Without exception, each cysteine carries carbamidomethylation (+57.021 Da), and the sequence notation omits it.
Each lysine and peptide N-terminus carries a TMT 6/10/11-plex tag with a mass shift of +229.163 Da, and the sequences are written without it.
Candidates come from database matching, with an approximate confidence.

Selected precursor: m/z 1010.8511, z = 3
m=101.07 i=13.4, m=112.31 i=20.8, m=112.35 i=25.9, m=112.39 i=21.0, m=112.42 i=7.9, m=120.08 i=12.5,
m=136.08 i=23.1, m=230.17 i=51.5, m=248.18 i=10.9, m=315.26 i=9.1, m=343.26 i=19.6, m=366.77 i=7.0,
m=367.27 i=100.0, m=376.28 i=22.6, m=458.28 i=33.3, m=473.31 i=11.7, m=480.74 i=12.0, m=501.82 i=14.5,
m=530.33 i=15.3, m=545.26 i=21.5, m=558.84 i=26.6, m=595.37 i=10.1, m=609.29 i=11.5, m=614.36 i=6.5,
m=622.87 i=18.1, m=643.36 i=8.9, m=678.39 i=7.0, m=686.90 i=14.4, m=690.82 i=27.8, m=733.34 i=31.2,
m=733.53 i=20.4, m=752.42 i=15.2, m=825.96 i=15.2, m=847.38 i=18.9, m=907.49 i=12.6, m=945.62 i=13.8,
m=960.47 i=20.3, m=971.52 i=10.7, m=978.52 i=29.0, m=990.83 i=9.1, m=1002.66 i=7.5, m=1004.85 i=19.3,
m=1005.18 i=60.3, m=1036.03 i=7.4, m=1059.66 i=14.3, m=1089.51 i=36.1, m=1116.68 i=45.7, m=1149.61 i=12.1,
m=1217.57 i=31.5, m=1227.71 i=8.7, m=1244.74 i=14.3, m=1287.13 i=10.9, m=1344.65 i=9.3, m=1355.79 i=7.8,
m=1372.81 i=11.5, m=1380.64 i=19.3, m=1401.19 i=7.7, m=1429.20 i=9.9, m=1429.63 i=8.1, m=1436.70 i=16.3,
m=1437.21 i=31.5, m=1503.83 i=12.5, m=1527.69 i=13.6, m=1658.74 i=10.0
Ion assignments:
m/z 101.07: immonium Q
m/z 120.08: immonium F
m/z 136.08: immonium Y
m/z 230.17: cleaved tag
m/z 315.26: a1
m/z 343.26: b1
m/z 367.27: y2 2+
m/z 376.28: y1
m/z 458.28: b2
m/z 473.31: y4 2+
m/z 501.82: y5 2+
m/z 530.33: y6 2+
m/z 558.84: y7 2+
m/z 614.36: y8-NH3 2+
m/z 622.87: y8 2+
m/z 678.39: y9-NH3 2+
m/z 686.90: y9 2+
m/z 733.34: b4
m/z 733.53: y2
m/z 752.42: y10 2+
m/z 825.96: y11 2+
m/z 847.38: b5
m/z 907.49: y12 2+
m/z 945.62: y4
m/z 960.47: b6
m/z 971.52: y13 2+
m/z 1004.85: p-H2O 3+
m/z 1005.18: p-NH3 3+
m/z 1036.03: y14 2+
m/z 1059.66: y6
m/z 1089.51: b7
m/z 1116.68: y7
m/z 1149.61: y16 2+
m/z 1217.57: b8
m/z 1227.71: y8-NH3
m/z 1244.74: y8
m/z 1287.13: y18 2+
m/z 1344.65: y19 2+
m/z 1372.81: y9
m/z 1380.64: b9
m/z 1503.83: y10
m/z 1527.69: b10
m/z 1658.74: b11
Sequence: IDCDNLEQYFMQQGGGPDKK (prob. 99%)
Formula: C123[13C]12H211N30[15N]3O41S2 | Error: +3.9 ppm | Intensity explained: 74% | Cleavages seen: 17 of 19 | Order not shown by the fragments: C3-D4, P17-D18

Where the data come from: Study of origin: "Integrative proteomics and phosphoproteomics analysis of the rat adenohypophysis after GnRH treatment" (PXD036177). Sampled organism(s): Rattus norvegicus. Conditions of this sample: material: adenohypophysis; multiplexed conditions: negative control and GnRH (gonadorelin) treated. Peptides were generated by digestion with trypsin. Fragmentation: HCD; instrument: Q Exactive HF.